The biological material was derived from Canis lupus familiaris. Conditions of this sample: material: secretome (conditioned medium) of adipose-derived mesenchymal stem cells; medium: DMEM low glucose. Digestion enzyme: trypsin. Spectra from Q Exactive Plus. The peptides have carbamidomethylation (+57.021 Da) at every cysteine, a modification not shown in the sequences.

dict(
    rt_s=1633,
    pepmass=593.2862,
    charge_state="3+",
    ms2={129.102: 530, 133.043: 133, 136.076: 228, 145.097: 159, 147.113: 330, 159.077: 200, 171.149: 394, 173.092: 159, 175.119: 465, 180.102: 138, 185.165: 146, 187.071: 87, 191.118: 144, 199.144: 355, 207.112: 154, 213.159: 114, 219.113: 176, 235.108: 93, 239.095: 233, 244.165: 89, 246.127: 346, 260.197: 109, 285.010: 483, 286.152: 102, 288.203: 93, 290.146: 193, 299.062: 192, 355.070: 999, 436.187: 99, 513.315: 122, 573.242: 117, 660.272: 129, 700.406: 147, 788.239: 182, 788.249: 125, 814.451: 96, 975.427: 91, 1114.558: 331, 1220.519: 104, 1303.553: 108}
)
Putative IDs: {"VVVLM(ox)GSTSDLSHCEK": "90%"}
Modifications: oxidation on M5
Chemical formula: C73H124N20O27S2
Calculated mass: 1776.8386 Da
Error: -1.0 ppm
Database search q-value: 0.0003
Order taken from the database: V3-M5, G6-T8, S9-L11, C14-E15
Assignments:
147.113: y1+
436.187: y3+
573.242: y4+
660.272: y5+
975.427: y8+
1220.519: y11+
199.144: b2+
129.102: y1-H2O+
1303.553: y12-CH4SO+
171.149: a2+
133.043: Imm-C(cam)